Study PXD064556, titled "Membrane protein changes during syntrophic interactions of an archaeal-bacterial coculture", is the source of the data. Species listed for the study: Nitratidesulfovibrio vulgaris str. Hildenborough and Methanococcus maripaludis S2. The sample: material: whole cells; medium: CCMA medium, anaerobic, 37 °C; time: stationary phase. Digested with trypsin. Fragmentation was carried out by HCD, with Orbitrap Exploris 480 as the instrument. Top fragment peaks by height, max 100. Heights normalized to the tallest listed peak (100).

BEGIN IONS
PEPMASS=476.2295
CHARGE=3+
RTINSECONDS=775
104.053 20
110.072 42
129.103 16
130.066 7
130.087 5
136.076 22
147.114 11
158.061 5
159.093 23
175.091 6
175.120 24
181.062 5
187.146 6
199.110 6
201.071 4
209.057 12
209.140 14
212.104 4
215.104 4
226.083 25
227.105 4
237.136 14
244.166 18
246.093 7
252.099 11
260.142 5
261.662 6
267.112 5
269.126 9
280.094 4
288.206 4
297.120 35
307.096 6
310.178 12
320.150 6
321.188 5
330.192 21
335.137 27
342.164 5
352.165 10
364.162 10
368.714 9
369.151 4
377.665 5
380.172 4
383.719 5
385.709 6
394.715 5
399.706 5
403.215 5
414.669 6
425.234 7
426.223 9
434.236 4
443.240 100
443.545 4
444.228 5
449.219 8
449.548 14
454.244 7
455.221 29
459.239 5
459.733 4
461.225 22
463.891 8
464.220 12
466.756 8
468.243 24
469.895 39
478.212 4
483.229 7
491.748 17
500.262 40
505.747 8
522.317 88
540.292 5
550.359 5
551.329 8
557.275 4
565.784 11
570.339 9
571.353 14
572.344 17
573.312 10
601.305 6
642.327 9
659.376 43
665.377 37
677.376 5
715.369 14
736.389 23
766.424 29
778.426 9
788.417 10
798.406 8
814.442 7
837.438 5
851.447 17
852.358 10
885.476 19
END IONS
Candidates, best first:
1) [Gln->pyro-Glu]-QNAMNPEHPHIR (near certain, 99%)
Modified residues: cyclisation to pyroglutamate on the N-terminus; Chemical formula: C60H91N21O18S; Monoisotopic mass: 1425.6572 Da; Intensity explained: 44%; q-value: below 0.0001; Protein's organism: Nitratidesulfovibrio vulgaris; Observed mass: 1425.667 Da; Order taken from the database: Q1-N2, P9-H10
Peak labels:
443.240 y7++
522.317 y4
659.376 y5
110.072 imm. H
500.262 y8++
297.120 b3
226.083 b2
175.120 y1
330.192 y5++
104.053 imm. M
885.476 y7
491.748 y8-NH3++
209.057 b2-NH3
565.784 y9++
788.417 y6
364.162 internal PEH
269.126 a3
246.093 internal MN
261.662 y4++
601.305 y10++
199.110 internal PE-CO
385.709 y6-H2O++
267.112 internal EH
394.715 y6++
434.236 y7-H2O++
212.104 internal NP
280.094 b3-NH3
288.206 y2
557.275 y9-NH3++
227.105 internal PE